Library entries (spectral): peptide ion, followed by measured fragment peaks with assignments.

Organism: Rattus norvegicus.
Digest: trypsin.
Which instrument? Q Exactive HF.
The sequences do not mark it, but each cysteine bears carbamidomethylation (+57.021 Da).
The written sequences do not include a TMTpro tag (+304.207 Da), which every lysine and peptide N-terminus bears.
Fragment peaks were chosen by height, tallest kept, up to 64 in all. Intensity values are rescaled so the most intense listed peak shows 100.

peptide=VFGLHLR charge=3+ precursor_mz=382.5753
> 110.071 [51] = immonium H
> 112.087 [2] = immonium R-NH3
> 115.052 [2]
> 116.070 [2]
> 120.069 [2]
> 120.081 [100] = immonium F
> 143.118 [4]
> 145.076 [2]
> 150.099 [2]
> 151.096 [2]
> 156.113 [2]
> 158.092 [3] = y1-NH3
> 166.061 [2]
> 175.119 [33] = y1
> 188.647 [8]
> 199.108 [2]
> 213.134 [43] = y3++
> 222.169 [2]
> 223.155 [8] = LH-CO internal
> 230.170 [3]
> 231.061 [3]
> 248.193 [2]
> 251.151 [14] = LH internal
> 271.176 [5] = y2-NH3
> 288.203 [33] = y2
> 290.161 [2]
> 304.230 [3]
> 305.214 [29] = intact tag
> 308.172 [9] = GLH internal
> 348.257 [5]
> 376.252 [38]
> 376.287 [29] = a1
> 388.287 [2]
> 390.225 [3]
> 403.279 [4]
> 404.283 [76] = b1
> 408.235 [11] = y3-NH3
> 421.256 [2] = GLHL internal
> 425.262 [51] = y3
> 427.245 [2]
> 440.282 [3]
> 451.320 [6]
> 455.240 [3] = FGLH internal
> 475.319 [6]
> 476.323 [10]
> 521.319 [2] = y4-NH3
> 523.356 [2] = a2
> 538.346 [19] = y4
> 551.351 [16] = b2
> 568.323 [2]
> 578.341 [5] = y5-NH3
> 590.347 [5]
> 591.349 [19]
> 595.367 [55] = y5
> 607.368 [2]
> 608.372 [48] = b3
> 664.399 [2]
> 667.393 [2]
> 693.462 [8] = a4
> 721.457 [8] = b4
> 725.410 [4] = y6-NH3
> 742.435 [49] = y6
> 841.503 [7]
> 1145.710 [6] = precursor
Posterior probability: 0.99

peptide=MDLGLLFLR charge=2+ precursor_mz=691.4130
> 110.071 [9]
> 120.081 [24] = immonium F
> 136.076 [9]
> 158.092 [3] = y1-NH3
> 159.092 [2]
> 175.119 [16] = y1
> 197.128 [3]
> 199.108 [2]
> 201.124 [2]
> 215.139 [4]
> 227.103 [3]
> 230.170 [8]
> 233.180 [3]
> 243.134 [2]
> 271.175 [3] = y2-NH3
> 305.214 [12] = intact tag
> 323.225 [7]
> 348.257 [6]
> 388.288 [9]
> 392.246 [4]
> 404.283 [3]
> 418.245 [2] = y3-NH3
> 418.298 [5]
> 451.320 [18]
> 461.305 [3]
> 477.299 [9]
> 489.336 [7]
> 491.316 [5]
> 522.357 [3]
> 532.342 [2]
> 551.282 [7] = b2
> 562.352 [5]
> 564.405 [3]
> 663.402 [3]
> 687.435 [5]
> 718.406 [2]
> 718.462 [3] = y6
> 721.387 [11] = b4
> 748.452 [10]
> 756.458 [4]
> 774.468 [7]
> 806.477 [2] = a5
> 817.476 [3]
> 831.545 [37] = y7
> 834.471 [15] = b5
> 869.538 [3]
> 887.550 [2]
> 946.575 [4] = y8
> 947.557 [11] = b6
> 1094.623 [3] = b7
> 1149.649 [3]
> 1152.659 [4]
> 1162.691 [2]
> 1179.758 [13]
> 1203.658 [9]
> 1208.675 [17]
> 1220.682 [78]
> 1226.700 [98]
> 1249.683 [4]
> 1251.683 [2]
> 1253.692 [6]
> 1381.820 [100] = precursor
> 1388.682 [3]
> 1497.738 [4]
Posterior probability: 0.99

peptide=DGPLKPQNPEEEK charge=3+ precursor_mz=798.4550
> 175.119 [5]
> 187.144 [5]
> 226.119 [4]
> 230.170 [15]
> 233.180 [6]
> 274.187 [17]
> 305.214 [14] = intact tag
> 323.225 [11]
> 388.288 [10]
> 420.241 [19] = b1
> 451.320 [18] = y1
> 477.263 [5] = b2
> 552.368 [4]
> 580.362 [9] = y2
> 659.407 [5] = a4
> 687.399 [8] = b4
> 700.467 [7] = GPLK internal
> 704.426 [7]
> 709.405 [9] = y3
> 737.364 [6]
> 790.910 [7]
> 838.448 [4] = y4
> 935.500 [45] = y5
> 959.568 [5]
> 960.570 [13]
> 963.580 [5]
> 964.581 [14]
> 1005.572 [6]
> 1040.495 [5]
> 1049.543 [12] = y6
> 1091.707 [9] = a5
> 1114.522 [7]
> 1119.702 [56] = b5
> 1218.654 [5]
> 1224.554 [6]
> 1274.654 [45] = y8
> 1298.720 [5]
> 1304.740 [9]
> 1344.813 [10] = b7
> 1430.861 [5] = a8
> 1437.704 [6]
> 1441.713 [13]
> 1458.856 [31] = b8
> 1500.788 [15]
> 1578.828 [7]
> 1597.828 [67]
> 1707.958 [5]
> 1813.993 [4] = b11
> 1817.996 [6]
> 1961.051 [4]
> 1975.117 [15]
> 2072.134 [5]
> 2073.084 [10]
> 2080.107 [9]
> 2084.111 [7]
> 2090.144 [4]
> 2121.177 [9]
> 2165.196 [5]
> 2216.198 [8]
> 2221.216 [14]
> 2233.218 [35]
> 2238.232 [100]
> 2377.327 [14]
> 2394.351 [90]
Posterior probability: 0.99

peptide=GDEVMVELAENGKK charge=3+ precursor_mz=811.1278
> 230.170 [9]
> 232.177 [2]
> 233.180 [4]
> 305.214 [5] = intact tag
> 334.151 [1]
> 358.142 [2]
> 362.236 [2] = b1
> 388.288 [3]
> 451.320 [10] = y1
> 477.263 [8] = b2
> 606.305 [9] = b3
> 677.378 [3] = a4
> 705.374 [18] = b4
> 780.506 [2]
> 785.525 [2]
> 836.414 [24] = b5
> 883.622 [3] = y2
> 894.550 [2]
> 899.568 [2]
> 935.482 [16] = b6
> 940.643 [8] = y3
> 1023.594 [3]
> 1027.607 [3]
> 1035.585 [2]
> 1054.686 [12] = y4
> 1064.084 [2]
> 1064.522 [18] = b7
> 1094.626 [3]
> 1098.647 [3]
> 1165.715 [2] = y5-H2O
> 1177.609 [7] = b8
> 1183.728 [10] = y5
> 1207.715 [2]
> 1210.726 [3]
> 1248.646 [5] = b9
> 1254.767 [12] = y6
> 1336.751 [2]
> 1341.773 [5]
> 1367.851 [9] = y7
> 1377.691 [4] = b10
> 1439.841 [2]
> 1491.728 [2] = b11
> 1496.894 [9] = y8
> 1570.880 [3]
> 1595.961 [5] = y9
> 1705.826 [2]
> 1727.002 [5] = y10
> 1826.067 [2] = y11
> 1981.053 [4] = b13
> 1999.064 [2]
> 2034.005 [6]
> 2047.090 [2]
> 2093.071 [2]
> 2110.094 [10]
> 2120.125 [17]
> 2202.204 [10]
> 2253.214 [7]
> 2257.223 [18]
> 2270.229 [38]
> 2275.246 [100]
> 2300.234 [3]
> 2304.239 [2]
> 2413.344 [14]
> 2431.366 [98] = precursor
Posterior probability: 0.99

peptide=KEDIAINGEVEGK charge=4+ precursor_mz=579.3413
> 110.071 [13]
> 136.076 [2]
> 169.061 [2] = GE-H2O internal
> 172.072 [4] = NG internal
> 175.119 [2]
> 183.113 [2]
> 187.071 [3] = GE internal
> 194.648 [2]
> 201.123 [6] = DI-CO internal
> 212.103 [2]
> 226.164 [5] = y1++
> 228.134 [2] = IN internal
> 229.118 [4] = DI internal
> 230.170 [6]
> 233.180 [2]
> 301.114 [4] = NGE internal
> 305.215 [9] = intact tag
> 323.225 [4]
> 388.288 [7]
> 440.283 [4]
> 451.320 [17] = y1
> 490.795 [4]
> 507.338 [2]
> 508.341 [50] = y2
> 561.368 [5]
> 562.352 [9]
> 619.374 [11] = y3-H2O
> 636.383 [2]
> 637.384 [36] = y3
> 736.453 [10] = y4
> 737.516 [2] = b1
> 850.600 [2]
> 866.559 [2] = b2
> 981.586 [36] = b3
> 1005.573 [5]
> 1010.589 [4]
> 1094.671 [39] = b4
> 1114.649 [7]
> 1117.656 [3]
> 1123.673 [2]
> 1137.712 [8] = a5
> 1165.707 [100] = b5
> 1167.729 [2]
> 1202.626 [3]
> 1232.698 [2]
> 1250.797 [6] = a6
> 1251.708 [3]
> 1278.792 [39] = b6
> 1289.719 [2]
> 1295.818 [3]
> 1364.837 [2] = a7
> 1392.835 [19] = b7
> 1405.754 [2]
> 1418.765 [4]
> 1423.783 [4]
> 1431.842 [4] = b8-H2O
> 1449.856 [39] = b8
> 1533.879 [4]
> 1550.904 [12] = a9
> 1561.873 [13] = b9-NH3
> 1578.899 [42] = b9
> 1671.055 [2]
> 2173.238 [2]
> 2201.234 [4]
Posterior probability: 0.99